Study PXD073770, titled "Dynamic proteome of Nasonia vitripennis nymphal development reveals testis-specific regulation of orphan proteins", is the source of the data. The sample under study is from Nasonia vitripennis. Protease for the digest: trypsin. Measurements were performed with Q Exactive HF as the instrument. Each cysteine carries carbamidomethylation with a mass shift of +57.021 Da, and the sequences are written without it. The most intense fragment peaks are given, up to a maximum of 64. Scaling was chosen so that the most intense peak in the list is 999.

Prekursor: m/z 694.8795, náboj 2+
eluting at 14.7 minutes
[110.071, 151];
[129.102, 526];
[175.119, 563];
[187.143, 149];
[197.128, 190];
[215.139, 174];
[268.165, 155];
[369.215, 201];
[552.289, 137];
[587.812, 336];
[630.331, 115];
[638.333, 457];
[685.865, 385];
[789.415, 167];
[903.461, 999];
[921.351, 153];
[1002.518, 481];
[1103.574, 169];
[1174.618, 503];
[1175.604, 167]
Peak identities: 903.46 y7, 175.12 y1, 1174.62 y10, 1002.52 y8, 638.33 y11²⁺, 685.87 prec-H2O²⁺, 587.81 y10²⁺, 369.22 b4-H2O, 197.13 b2-H2O, 215.14 b2, 1103.57 y9, 789.42 y6, 268.17 b3-H2O, 187.14 a2, 552.29 y9²⁺
Suggested sequence: ITATVNTQEQKR
Estimated probability: 99%
Monoisotopic mass: 1387.7419 Da
Mass error: +1.8 ppm
Matched intensity: 82%
Bond coverage: 7 of 11
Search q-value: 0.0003
Source protein: mitogen-activated protein kinase kinase (100120952, A0A7M7QY60)
Organism: Nasonia vitripennis
Precursor neutral mass: 1387.744 Da
Stretches of unproven order: T7-K11